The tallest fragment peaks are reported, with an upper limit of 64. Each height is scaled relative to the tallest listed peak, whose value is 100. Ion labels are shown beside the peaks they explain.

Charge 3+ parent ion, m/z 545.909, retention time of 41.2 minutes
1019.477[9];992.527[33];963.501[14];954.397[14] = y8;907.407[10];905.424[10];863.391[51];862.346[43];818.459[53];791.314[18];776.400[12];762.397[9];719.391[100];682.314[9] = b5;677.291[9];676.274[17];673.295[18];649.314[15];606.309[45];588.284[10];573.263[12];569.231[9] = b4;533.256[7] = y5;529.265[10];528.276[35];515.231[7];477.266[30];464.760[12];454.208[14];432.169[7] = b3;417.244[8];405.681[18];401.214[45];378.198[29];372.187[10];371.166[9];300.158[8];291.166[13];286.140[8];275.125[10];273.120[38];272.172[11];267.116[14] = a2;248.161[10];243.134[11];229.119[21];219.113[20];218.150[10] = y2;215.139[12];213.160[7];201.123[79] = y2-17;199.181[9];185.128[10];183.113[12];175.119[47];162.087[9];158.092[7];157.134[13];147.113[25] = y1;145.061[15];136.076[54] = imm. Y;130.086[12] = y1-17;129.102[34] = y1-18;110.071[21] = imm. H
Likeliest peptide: YMHHLYEEDEAAK
How sure: almost certain
Other possibilities: n/a
Mods: none
Elemental formula: C72H102N18O24S
Calculated monoisotopic mass: 1634.7035 Da
Backbone bonds with an ion: 6 of 12
Protein: NADH dehydrogenase [ubiquinone] 1 beta subcomplex subunit 5, mitochondrial (g.14244, A0A1B6GPS2)
Neutral mass: 1634.705 Da
Likely interfering peptide: SGQVLEVSGSK/2 at m/z 545.79, with b2 145.061, b3 273.120, y3 291.166, b4 372.187, y4 378.198, y5 477.266, y6 606.309, y7 719.391, y8 818.459

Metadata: Experimental condition: organism: Cuerna striata; material: spermatostyles (pooled from several males); extract: SDS-PAGE gel slice, in-gel tryptic digest; fraction: gel slice 3. The proteins had been digested by trypsin. The mass spectrometer used for acquisition was Orbitrap Fusion Lumos.